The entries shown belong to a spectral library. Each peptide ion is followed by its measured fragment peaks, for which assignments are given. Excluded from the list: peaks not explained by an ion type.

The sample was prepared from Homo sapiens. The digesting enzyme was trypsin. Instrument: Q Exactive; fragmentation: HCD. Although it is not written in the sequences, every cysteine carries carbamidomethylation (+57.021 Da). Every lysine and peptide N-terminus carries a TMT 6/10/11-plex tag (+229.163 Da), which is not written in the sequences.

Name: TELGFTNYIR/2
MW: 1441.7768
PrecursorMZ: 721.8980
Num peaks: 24
102.055 5 imm E
112.087 5 imm R-NH3
120.081 29 imm F
136.076 40 imm Y
158.093 8 y(1)-NH3
175.119 43 y(1)
230.170 100 cleaved tag
271.176 7 y(2)-NH3
288.203 5 y(2)
303.223 7 a(1)
331.218 11 b(1)
432.268 6 a(2)
460.261 21 b(2)
573.346 12 b(3)
630.367 22 b(4)
749.444 6 a(5)
777.435 16 b(5)
860.475 6 b(6)-H2O
870.449 10 y(7)
878.482 11 b(6)
983.535 12 y(8)
992.525 19 b(7)
1112.583 10 y(9)
1155.592 6 b(8)
Estimated probability: 99%

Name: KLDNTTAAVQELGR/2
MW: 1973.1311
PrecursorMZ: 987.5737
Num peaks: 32
158.093 8 y(1)-NH3
175.119 38 y(1)
215.116 6 y(2)-NH3
230.171 90 cleaved tag
232.141 7 y(2)
345.224 41 y(3)
474.267 8 y(4)
559.437 14 a(1)
587.428 52 b(1)
601.863 22 b(7)++
637.381 54 b(8)++
686.919 21 b(9)++
700.519 13 b(2)
750.946 21 b(10)++
772.432 7 y(7)
872.007 11 b(12)++
929.581 16 b(4)
944.521 15 y(9)
978.567 32 prec-H2O++
979.065 49 prec-NH3++
1030.627 7 b(5)
1045.561 18 y(10)
1131.680 13 b(6)
1159.607 100 y(11)
1202.721 14 b(7)
1257.623 6 y(12)-NH3
1273.747 21 b(8)
1274.625 27 y(12)
1372.804 13 b(9)
1387.721 43 y(13)
1500.867 6 b(10)
1629.921 8 b(11)
Estimated probability: 99%

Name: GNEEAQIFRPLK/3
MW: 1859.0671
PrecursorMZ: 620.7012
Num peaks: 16
101.071 9 imm Q
102.055 10 imm E
120.081 27 imm F
230.171 100 cleaved tag
376.276 89 y(1)
489.364 8 y(2)
530.277 13 b(3)
586.415 49 y(3)
601.391 10 y(8)++
637.841 7 b(9)++
659.319 27 b(4)
725.488 11 y(4)-NH3
730.350 16 b(5)
858.415 31 b(6)
872.562 9 y(5)-NH3
971.505 11 b(7)
Estimated probability: 90%

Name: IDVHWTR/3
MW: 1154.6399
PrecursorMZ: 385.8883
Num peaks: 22
110.072 100 imm H
112.087 3 imm R-NH3
158.092 2 y(1)-NH3
159.092 16 imm W
175.119 20 y(1)
209.140 2 int. VH-CO
230.171 25 cleaved tag
237.134 7 int. VH
259.140 7 y(2)-NH3
276.166 11 y(2)
296.151 2 int. HW-CO
300.157 14 y(4)++
315.259 8 a(1)
324.145 2 int. HW
343.254 12 b(1)
444.237 2 y(3)-H2O
445.217 2 y(3)-NH3
458.282 85 b(2)
462.246 41 y(3)
529.355 3 a(3)
557.352 9 b(3)
599.303 6 y(4)
Estimated probability: 99%

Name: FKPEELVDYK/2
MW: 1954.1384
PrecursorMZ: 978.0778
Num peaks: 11
120.081 14 imm F
230.171 100 cleaved tag
376.276 36 y(1)
377.237 5 b(1)
539.340 27 y(2)
654.365 5 y(3)
706.499 7 a(2)
734.500 15 b(2)
1221.661 11 y(8)
1222.671 11 y(8) iso1
1416.821 12 b(8)
Estimated probability: 99%